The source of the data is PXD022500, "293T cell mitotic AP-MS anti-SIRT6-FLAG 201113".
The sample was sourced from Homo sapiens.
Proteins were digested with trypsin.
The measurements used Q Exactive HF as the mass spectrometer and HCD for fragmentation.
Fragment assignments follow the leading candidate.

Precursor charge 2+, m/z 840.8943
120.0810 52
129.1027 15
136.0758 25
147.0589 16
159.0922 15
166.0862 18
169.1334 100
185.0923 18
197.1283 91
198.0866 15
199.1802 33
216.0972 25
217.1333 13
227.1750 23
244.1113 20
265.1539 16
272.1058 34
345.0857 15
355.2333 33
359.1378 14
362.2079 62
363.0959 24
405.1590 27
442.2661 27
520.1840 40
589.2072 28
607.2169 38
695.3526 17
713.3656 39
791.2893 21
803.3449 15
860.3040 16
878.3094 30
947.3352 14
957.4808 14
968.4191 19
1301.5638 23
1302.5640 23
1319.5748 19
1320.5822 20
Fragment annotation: 166.0862: y(1) +F, 265.1539: y(2) +V, 362.2079: y(3) +P, 968.4191: y(8), 227.1750: b(2) +LL, 355.2333: b(3) +Q, 442.2661: b(4) +S, 713.3656: b(6) +PC(pam), 957.4808: b(8) +PF, 1319.5748: b(11) +C(cam)DS, 695.3526: b(6)-H2O, 1301.5638: b(11)-H2O, 199.1802: a(2), 345.0857: int. C(cam)DS-H2O, 359.1378: int. SPC(pam), 363.0959: int. C(cam)DS, 405.1590: int. PFC(cam), 520.1840: int. PFC(cam)D, 607.2169: int. PFC(cam)DS, 791.2893: int. PC(pam)PFC(cam)D, 120.0810: F immonium, 1302.5640: b(11)-H2O 13C, 1320.5822: b(11) 13C
Candidate sequences:
1. LLQSPC(pam)PFC(cam)DSPVF, probability 0.75
Precursor neutral mass: 1679.774 Da